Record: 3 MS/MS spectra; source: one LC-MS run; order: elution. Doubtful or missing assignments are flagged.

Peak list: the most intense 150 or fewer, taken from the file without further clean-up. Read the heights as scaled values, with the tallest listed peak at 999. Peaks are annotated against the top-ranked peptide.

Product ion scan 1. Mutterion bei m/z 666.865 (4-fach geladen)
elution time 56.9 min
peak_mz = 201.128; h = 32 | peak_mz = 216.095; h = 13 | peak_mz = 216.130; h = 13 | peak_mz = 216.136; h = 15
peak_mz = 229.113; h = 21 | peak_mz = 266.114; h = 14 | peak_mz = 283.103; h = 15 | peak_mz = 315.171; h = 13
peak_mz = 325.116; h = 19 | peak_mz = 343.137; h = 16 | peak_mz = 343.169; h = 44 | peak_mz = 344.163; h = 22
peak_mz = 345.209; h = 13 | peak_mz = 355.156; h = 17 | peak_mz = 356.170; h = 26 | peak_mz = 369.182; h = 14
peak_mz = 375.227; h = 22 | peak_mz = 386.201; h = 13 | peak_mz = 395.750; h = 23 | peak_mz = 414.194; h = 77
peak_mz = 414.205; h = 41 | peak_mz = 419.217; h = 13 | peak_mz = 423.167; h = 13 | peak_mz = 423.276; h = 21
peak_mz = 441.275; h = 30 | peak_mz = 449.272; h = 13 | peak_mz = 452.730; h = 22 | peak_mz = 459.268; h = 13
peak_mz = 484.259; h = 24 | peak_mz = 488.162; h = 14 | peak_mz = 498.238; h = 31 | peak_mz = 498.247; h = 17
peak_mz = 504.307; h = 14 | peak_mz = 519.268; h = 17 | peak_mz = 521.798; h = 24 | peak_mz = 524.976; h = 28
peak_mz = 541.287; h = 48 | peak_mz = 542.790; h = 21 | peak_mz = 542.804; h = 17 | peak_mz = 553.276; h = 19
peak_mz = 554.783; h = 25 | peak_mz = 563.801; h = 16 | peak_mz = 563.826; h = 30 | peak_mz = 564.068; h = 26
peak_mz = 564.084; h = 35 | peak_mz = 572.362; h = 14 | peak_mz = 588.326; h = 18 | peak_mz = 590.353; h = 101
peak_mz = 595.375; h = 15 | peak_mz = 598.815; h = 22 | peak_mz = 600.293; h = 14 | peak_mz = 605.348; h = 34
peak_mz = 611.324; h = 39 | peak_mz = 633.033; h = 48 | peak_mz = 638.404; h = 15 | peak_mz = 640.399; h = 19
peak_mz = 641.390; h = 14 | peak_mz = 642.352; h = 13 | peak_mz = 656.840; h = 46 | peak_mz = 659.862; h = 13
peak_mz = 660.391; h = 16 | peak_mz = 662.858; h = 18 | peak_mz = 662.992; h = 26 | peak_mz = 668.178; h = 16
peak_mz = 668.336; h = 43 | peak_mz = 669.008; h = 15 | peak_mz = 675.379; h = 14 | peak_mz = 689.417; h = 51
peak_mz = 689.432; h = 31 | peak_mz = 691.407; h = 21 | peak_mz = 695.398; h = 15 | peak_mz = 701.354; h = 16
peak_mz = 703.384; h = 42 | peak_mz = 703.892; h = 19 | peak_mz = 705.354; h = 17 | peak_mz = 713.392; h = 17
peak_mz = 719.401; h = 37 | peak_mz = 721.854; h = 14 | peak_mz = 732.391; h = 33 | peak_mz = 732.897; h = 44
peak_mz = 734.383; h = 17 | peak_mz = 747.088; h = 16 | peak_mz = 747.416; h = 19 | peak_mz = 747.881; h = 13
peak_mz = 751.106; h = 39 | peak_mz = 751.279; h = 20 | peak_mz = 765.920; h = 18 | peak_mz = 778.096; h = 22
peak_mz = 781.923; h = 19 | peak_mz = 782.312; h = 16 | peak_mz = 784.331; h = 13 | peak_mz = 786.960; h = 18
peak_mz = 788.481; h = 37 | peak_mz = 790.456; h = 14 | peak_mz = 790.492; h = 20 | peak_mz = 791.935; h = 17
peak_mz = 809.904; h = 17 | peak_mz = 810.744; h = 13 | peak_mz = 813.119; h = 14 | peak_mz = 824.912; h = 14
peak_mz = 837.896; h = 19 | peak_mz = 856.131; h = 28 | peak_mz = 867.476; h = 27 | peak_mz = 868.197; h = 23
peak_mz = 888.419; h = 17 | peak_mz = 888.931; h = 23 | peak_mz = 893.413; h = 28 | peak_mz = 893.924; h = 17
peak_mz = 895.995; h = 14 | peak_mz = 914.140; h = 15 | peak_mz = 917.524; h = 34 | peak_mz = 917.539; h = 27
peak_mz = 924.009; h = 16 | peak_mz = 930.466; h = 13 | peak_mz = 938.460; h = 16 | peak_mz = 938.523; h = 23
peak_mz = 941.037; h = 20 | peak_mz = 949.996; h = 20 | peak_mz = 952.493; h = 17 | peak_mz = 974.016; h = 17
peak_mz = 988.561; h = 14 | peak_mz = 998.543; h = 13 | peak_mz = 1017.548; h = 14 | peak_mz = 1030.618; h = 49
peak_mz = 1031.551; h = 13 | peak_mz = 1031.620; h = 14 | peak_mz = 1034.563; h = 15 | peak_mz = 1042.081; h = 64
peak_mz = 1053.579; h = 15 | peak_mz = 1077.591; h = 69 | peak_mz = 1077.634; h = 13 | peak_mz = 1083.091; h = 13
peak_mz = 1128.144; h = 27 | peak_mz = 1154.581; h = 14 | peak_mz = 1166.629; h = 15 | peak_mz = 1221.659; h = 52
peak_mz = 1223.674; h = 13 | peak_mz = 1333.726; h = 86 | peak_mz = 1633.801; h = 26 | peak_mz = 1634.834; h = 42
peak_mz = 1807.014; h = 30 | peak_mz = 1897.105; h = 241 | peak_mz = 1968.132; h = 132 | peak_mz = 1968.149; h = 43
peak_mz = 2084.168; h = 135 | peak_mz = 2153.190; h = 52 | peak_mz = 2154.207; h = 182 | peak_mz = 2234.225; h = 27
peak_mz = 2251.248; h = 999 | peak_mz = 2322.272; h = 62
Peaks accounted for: y20+ = 2251.248, y16+ = 1897.105, y19+ = 2154.207, y17+ = 1968.132, y5+ = 590.353, b4+ = 414.194, y19++ = 1077.591, y18++ = 1042.081, y21+ = 2322.272, y6+ = 689.417, y9+ = 1030.618, y16+++ = 633.033, b15+ = 1634.834, y7+ = 788.481, y8+ = 917.524, y13+++ = 524.976, y20-NH3+ = 2234.225, y3+ = 375.227, y13++ = 786.960, int. SK = 216.136, y9+ 13C = 1031.620, y10++ = 572.362, y8++ = 459.268, a3+ = 315.171, y6++ = 345.209, a4+ = 386.201, b17-NH3++ = 930.466
What it could be:
1. VENAPADAPNIRC[Carbamidomethyl]ILLEVVSKVQ[Deamidated]K (confidence 95%)
Modified residues: carbamidomethylation on C13 and deamidation on Q23
Monoisotopic mass: 2663.4316 Da
Explained intensity: 46%
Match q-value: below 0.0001
Measured neutral mass: 2663.431 Da

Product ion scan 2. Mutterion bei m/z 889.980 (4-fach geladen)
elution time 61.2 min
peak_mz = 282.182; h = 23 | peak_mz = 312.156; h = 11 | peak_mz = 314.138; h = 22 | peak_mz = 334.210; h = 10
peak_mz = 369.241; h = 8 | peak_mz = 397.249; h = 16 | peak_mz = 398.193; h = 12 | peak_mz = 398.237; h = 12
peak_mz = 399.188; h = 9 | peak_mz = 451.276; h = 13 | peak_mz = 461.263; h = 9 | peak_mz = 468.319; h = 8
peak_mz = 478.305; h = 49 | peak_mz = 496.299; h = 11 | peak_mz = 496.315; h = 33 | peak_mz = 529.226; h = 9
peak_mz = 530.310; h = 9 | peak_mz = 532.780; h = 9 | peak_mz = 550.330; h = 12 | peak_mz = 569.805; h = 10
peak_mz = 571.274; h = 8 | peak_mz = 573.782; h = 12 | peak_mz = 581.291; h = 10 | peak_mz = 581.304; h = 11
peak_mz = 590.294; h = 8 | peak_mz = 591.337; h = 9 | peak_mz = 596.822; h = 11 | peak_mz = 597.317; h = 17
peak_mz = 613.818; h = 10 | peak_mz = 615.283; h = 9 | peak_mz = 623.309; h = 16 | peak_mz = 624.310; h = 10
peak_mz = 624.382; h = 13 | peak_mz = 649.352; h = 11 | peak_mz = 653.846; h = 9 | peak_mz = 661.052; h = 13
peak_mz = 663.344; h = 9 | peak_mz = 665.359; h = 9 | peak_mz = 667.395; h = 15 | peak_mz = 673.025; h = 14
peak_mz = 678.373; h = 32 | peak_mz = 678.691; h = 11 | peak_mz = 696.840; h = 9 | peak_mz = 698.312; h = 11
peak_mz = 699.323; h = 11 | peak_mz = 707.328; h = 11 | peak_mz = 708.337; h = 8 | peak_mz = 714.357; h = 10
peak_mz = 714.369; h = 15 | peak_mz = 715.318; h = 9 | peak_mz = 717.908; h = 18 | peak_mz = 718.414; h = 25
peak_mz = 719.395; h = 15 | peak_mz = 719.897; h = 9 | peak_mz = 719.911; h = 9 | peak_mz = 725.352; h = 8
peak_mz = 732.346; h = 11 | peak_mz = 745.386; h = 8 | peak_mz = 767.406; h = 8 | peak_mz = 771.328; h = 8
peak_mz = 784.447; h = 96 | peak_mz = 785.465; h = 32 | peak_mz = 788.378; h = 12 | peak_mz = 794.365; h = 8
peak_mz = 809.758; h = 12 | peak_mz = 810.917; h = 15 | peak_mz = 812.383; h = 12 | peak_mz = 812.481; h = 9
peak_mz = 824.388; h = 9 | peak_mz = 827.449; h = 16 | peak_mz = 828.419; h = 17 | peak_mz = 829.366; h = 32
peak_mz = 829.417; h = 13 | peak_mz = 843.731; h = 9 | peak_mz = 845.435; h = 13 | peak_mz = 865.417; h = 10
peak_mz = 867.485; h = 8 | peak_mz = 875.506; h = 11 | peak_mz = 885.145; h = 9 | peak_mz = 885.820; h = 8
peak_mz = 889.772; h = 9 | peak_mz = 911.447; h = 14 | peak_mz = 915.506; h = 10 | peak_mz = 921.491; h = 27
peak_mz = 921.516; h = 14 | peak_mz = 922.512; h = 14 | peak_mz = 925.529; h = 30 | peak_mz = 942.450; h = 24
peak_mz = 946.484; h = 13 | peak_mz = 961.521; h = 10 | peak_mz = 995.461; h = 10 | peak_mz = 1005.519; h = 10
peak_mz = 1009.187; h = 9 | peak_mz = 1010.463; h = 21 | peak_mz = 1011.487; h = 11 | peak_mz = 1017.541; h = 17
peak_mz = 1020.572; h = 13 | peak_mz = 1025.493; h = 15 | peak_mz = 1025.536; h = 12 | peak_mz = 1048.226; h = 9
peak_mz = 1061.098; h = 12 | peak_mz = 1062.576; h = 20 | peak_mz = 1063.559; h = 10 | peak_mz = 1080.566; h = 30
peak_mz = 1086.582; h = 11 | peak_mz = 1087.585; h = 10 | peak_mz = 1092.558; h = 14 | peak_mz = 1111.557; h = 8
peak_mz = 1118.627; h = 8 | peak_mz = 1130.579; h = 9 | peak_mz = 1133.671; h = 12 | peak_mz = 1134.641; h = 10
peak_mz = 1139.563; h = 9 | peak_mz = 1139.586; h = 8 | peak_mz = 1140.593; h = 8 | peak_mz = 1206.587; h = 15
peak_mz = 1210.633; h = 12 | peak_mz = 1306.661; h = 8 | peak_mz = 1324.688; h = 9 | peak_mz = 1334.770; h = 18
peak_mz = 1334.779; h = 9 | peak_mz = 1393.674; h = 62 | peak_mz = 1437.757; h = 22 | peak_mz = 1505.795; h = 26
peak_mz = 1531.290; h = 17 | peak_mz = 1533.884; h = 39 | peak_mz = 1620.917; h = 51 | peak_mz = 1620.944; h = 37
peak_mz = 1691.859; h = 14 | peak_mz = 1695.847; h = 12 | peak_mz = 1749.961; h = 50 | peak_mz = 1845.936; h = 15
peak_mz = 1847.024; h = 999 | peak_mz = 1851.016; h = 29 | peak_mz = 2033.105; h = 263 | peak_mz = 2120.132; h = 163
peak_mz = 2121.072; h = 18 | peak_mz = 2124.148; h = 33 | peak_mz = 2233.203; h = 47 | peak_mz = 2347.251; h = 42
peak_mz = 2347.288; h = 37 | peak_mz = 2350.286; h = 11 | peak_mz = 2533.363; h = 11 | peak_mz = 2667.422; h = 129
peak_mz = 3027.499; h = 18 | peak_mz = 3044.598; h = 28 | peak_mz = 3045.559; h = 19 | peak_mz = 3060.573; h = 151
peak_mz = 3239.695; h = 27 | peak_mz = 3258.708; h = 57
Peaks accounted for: y16+ = 1847.024, y17+ = 2033.105, y18+ = 2120.132, y6+ = 784.447, y14+ = 1620.917, y15+ = 1749.961, b5-H2O+ = 478.305, y19+ = 2233.203, y20+ = 2347.251, y13+ = 1533.884, b5+ = 496.315, y17+++ = 678.373, y27-NH3+ = 3044.598, y29-H2O+ = 3239.695, y12++ 13C = 718.414, b3-H2O+ = 282.182, int. PES = 314.138, b14+ = 1437.757, y12++ = 717.908, y27++ = 1531.290, b4+ = 397.249, y11++ = 667.395, b31++ = 1691.859, y7+ = 921.516, y7+ 13C = 922.512, y8+ = 1020.572, y4+ = 550.330, y9+ = 1133.671, b12+ = 1210.633, y29+++ = 1086.582, y22+ = 2533.363, int. VPN[Deamidated] = 312.156, y16-NH3++ = 915.506, b13+ = 1324.688, y7++ = 461.263, int. PN[Deamidated]NTT = 529.226, b13-H2O+ = 1306.661, b11+ = 1111.557, a5+ = 468.319, y6-NH3+ = 767.406
What it could be:
1. ISVPVPN[Deamidated]NTTSVNLSWPESVTSLIVHPHVYLR (confidence 40%)
2. ISVPVPNN[Deamidated]TTSVNLSWPESVTSLIVHPHVYLR (confidence 40%)
3. ISVPVPNNTTSVNLSWPESVTSLIVHPHVYLR isolated at M+1 (confidence 15%)
Measured neutral mass: 3555.891 Da

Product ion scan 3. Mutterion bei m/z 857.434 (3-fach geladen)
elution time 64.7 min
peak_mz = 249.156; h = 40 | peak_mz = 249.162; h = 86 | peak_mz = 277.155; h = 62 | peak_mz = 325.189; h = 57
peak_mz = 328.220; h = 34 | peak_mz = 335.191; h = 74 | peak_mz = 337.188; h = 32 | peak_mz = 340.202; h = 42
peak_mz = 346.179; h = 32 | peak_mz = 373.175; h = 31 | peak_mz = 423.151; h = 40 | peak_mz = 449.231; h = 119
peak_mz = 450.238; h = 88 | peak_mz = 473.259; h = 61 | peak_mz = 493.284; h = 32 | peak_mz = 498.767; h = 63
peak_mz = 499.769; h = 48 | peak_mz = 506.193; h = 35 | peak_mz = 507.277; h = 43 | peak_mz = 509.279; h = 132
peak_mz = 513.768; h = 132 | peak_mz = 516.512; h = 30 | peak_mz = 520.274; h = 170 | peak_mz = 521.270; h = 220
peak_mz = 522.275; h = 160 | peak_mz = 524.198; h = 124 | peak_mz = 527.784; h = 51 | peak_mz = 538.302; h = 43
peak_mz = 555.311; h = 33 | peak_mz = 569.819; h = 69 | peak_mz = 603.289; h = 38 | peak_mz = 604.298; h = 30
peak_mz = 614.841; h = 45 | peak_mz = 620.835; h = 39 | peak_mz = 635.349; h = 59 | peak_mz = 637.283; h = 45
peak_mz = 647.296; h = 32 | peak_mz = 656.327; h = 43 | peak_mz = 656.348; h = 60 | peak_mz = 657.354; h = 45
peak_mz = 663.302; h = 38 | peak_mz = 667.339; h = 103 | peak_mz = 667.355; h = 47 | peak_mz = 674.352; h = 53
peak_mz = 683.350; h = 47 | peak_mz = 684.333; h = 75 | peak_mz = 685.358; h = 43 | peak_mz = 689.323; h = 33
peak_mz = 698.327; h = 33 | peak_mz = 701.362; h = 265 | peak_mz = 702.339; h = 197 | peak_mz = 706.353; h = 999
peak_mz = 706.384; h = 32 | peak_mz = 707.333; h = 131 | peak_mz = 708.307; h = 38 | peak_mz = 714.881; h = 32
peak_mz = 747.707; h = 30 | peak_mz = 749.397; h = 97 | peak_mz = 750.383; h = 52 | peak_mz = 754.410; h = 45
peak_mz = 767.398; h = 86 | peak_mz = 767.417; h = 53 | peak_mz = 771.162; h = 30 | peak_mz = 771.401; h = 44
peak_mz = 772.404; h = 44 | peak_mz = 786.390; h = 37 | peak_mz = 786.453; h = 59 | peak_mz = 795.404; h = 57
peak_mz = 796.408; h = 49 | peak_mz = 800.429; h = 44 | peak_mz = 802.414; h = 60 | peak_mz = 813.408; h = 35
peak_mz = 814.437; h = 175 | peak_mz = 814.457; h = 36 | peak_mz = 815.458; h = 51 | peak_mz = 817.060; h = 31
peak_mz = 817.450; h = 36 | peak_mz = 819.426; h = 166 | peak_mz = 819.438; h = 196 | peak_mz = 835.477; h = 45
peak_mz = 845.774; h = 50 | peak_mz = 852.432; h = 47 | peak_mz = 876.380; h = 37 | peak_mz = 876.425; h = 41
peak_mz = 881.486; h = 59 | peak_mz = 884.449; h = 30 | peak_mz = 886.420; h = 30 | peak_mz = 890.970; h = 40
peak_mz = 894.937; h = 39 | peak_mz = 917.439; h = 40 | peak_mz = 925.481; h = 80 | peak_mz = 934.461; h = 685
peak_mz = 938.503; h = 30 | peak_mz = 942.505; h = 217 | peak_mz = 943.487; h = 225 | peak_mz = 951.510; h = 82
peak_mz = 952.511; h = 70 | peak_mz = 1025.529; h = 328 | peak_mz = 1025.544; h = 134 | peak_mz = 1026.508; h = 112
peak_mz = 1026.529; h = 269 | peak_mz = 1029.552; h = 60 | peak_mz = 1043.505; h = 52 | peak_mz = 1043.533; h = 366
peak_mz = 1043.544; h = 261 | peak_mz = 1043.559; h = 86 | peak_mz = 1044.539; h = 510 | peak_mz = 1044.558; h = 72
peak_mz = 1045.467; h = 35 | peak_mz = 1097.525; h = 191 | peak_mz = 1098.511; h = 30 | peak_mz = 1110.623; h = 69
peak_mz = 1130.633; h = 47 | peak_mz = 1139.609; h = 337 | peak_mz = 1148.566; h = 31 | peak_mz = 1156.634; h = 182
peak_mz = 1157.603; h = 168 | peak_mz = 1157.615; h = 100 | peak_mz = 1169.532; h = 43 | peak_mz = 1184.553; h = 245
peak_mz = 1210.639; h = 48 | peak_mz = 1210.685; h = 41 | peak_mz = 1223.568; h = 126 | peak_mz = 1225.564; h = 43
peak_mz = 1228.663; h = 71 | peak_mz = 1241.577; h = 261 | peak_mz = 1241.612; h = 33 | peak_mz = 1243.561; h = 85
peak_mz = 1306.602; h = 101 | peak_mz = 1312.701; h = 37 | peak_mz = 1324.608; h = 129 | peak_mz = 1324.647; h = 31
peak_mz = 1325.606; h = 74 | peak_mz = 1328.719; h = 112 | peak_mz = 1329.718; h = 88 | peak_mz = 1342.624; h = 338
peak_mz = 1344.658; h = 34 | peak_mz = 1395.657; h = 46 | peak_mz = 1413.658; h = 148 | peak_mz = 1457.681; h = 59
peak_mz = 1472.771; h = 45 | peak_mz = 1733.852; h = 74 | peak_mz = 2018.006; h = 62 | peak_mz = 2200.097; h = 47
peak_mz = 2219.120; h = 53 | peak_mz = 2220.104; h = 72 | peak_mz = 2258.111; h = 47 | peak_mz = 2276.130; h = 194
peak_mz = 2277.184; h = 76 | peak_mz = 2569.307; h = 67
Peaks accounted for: y6+ = 706.353, y8+ = 934.461, y12+ = 1342.624, b11-NH3+ = 1139.609, b7+ = 701.362, y11+ = 1241.577, y10+ = 1184.553, b9+ = 942.505, y7+ = 819.438, y22-NH3+ = 2276.130, y9+ = 1097.525, b11+ = 1156.634, b8+ = 814.437, y5+ = 520.274, y13+ = 1413.658, b10-H2O+ = 1025.544, y13++ = 707.333, y12-H2O+ = 1324.608, y11-H2O+ = 1223.568, y4+ = 449.231, b13+ = 1328.719, b13+ 13C = 1329.718, a2+ = 249.162, b10+ = 1043.559, b9-NH3+ = 925.481, b7-NH3+ = 684.333, y12-H2O+ 13C = 1325.606, b17-NH3+ = 1733.852, y3+ = 335.191, y21-NH3+ 13C = 2220.104, b10+ 13C = 1044.558, b2+ = 277.155, y7-NH3+ = 802.414, a8+ = 786.453, y21-NH3+ = 2219.120, b12-NH3+ = 1210.639, b7-H2O+ = 683.350, y13-H2O+ = 1395.657, b15+ = 1472.771, y8-NH3+ = 917.439, int. GSYD = 423.151, y12-NH3++ = 663.302, y6-NH3+ = 689.323, y13-H2O++ = 698.327
What it could be:
1. YLGPNGVLQTLATGSYDIWANTSK isolated at M+1 (confidence 75%)
2. YLGPNGVLQ[Deamidated]TLATGSYDIWANTSK (confidence 15%)
The 1 Da shift has two readings: isotope or deamidation.
Measured neutral mass: 2569.280 Da (M+1 peak)

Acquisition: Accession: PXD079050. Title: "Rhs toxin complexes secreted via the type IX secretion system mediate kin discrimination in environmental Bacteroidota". The analysed material came from Chryseobacterium nematophagum. Sample details: material: culture supernatant (secreted proteins); genotype: wild type; time: overnight culture; extract: TCA precipitation. Enzyme: trypsin. Instrument of acquisition: timsTOF HT.